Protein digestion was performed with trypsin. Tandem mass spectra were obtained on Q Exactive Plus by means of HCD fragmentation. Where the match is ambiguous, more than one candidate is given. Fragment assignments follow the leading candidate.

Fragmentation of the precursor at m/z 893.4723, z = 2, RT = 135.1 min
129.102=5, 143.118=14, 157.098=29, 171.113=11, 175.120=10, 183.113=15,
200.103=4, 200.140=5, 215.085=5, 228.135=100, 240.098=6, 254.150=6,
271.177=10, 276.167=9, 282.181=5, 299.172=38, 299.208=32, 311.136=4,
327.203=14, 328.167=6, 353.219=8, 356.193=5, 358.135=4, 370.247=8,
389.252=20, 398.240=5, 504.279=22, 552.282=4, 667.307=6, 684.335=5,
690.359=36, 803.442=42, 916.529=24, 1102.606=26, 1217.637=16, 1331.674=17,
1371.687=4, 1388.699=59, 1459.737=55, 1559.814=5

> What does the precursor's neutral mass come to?
The value is 1784.930 Da, the product of (m/z − 1.00728) and 2.

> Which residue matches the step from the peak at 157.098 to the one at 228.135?
The spacing comes out at 71.037. That corresponds to alanine (A), residue mass 71.037.

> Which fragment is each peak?
* 175.120 = y(1)
* 276.167 = y(2)
* 389.252 = y(3)
* 504.279 = y(4)
* 690.359 = y(5)
* 803.442 = y(6)
* 916.529 = y(7)
* 1102.606 = y(8)
* 1217.637 = y(9)
* 1331.674 = y(10)
* 1388.699 = y(11)
* 1459.737 = y(12)
* 157.098 = b(2)
* 228.135 = b(3)
* 327.203 = b(4)
* 398.240 = b(5)
* 684.335 = b(8)
* 552.282 = b(7)-NH3
* 667.307 = b(8)-NH3
* 129.102 = a(2)
* 200.140 = a(3)
* 299.208 = a(4)
* 370.247 = a(5)
* 143.118 = int. AV-CO
* 171.113 = int. AV
* 299.172 = int. GAVA
* 358.135 = int. AGND

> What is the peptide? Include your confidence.
VGAVAGNDWIIWDITR - very high, 99%

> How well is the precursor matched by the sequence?
Referenced to the computed m/z of 893.4678, the error is +5.1 ppm.

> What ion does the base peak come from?
For m/z 228.135, the assignment is b(3): the first 3 residues (VGA), charge 1+.